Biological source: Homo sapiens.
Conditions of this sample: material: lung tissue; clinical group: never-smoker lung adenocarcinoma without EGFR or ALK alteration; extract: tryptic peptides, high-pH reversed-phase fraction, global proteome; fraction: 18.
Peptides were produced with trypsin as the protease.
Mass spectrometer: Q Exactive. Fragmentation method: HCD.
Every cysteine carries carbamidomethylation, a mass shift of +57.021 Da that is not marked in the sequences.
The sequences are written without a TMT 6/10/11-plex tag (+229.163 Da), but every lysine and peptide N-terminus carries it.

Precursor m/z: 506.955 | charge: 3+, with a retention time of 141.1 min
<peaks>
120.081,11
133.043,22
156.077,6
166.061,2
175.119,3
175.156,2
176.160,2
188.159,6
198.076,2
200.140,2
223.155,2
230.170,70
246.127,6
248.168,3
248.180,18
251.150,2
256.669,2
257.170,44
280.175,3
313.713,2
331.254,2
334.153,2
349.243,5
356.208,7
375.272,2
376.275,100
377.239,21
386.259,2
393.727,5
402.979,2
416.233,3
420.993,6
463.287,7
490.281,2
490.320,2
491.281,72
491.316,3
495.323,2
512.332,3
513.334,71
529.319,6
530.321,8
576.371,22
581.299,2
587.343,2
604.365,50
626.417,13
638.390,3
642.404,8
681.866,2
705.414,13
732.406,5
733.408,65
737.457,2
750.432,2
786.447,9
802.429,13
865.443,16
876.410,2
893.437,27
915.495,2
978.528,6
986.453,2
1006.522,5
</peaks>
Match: FNLECLHK
Probability correct: 99%
Not ruled out: none close
Modified residues: only the fixed ones
Calculated monoisotopic mass: 1517.8430 Da
Explained intensity: 82%
Cleavages seen: 7 of 7
Species: Homo sapiens
Precursor neutral mass: 1517.843 Da
Stretches of unproven order: none
Labelled peaks: y1 = 376.28, b2 = 491.28, y2 = 513.33, intact tag = 230.17, b4 = 733.41, b3 = 604.37, y2^2 = 257.17, b5 = 893.44, a3 = 576.37, imm C(cam) = 133.04, b1 = 377.24, a5 = 865.44, y3 = 626.42, a4 = 705.41, imm F = 120.08, y4 = 786.45, a2 = 463.29, a6 = 978.53, b6 = 1006.52, y4^2 = 393.73, a1 = 349.24, y3^2 = 313.71, LH internal = 251.15, y2-18 = 495.32, b5-17 = 876.41, y5 = 915.50, b3-17 = 587.34, LH-28 internal = 223.16